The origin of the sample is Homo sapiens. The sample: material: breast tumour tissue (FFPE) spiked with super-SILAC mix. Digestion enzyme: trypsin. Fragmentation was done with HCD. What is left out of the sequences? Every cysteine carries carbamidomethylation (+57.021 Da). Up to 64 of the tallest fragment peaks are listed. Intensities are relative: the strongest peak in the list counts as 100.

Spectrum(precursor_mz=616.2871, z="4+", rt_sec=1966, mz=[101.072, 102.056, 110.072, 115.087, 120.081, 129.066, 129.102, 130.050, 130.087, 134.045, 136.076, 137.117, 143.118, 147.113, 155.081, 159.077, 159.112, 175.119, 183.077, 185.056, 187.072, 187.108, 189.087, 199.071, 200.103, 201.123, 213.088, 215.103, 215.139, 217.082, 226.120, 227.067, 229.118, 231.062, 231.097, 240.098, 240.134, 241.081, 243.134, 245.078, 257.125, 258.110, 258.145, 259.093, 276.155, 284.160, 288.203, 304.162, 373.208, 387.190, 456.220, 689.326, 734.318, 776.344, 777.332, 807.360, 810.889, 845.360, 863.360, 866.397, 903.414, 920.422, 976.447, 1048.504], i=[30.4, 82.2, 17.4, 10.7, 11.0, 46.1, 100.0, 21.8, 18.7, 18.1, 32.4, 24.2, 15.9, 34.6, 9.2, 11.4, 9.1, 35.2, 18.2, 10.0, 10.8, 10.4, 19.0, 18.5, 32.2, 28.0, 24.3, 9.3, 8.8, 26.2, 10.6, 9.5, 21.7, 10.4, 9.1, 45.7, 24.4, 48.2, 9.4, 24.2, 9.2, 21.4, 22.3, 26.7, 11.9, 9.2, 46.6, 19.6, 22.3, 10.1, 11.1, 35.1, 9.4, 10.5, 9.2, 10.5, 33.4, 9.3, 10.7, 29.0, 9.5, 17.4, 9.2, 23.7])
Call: AQQQEEQGSVN(+0.98)DVKEEEKEEK
ID confidence: 0.90
Bonds covered: 7 of 20; Protein match: Ribosomal biogenesis protein LAS1L (LAS1L, Q9Y4W2); Position in protein: 552-572; Neutral mass: 2461.119 Da; Residues whose order the peaks leave open: A1-Q2, E5-Q7, G8-V10, N11-K14, E15-E19
Labelled peaks:
| m/z | ion |
|---|---|
| 147.11 | y(1) |
| 276.16 | y(2) |
| 920.42 | y(7) |
| 689.33 | y(11)++ |
| 810.89 | y(14)++ |
| 200.10 | b(2) |
| 456.22 | b(4) |
| 129.10 | y(1)-H2O |
| 130.09 | y(1)-NH3 |
| 258.15 | y(2)-H2O |
| 387.19 | y(3)-H2O |
| 866.40 | y(15)-NH3++ |
| 183.08 | b(2)-NH3 |
| 101.07 | imm(Q) |
| 102.06 | imm(E) |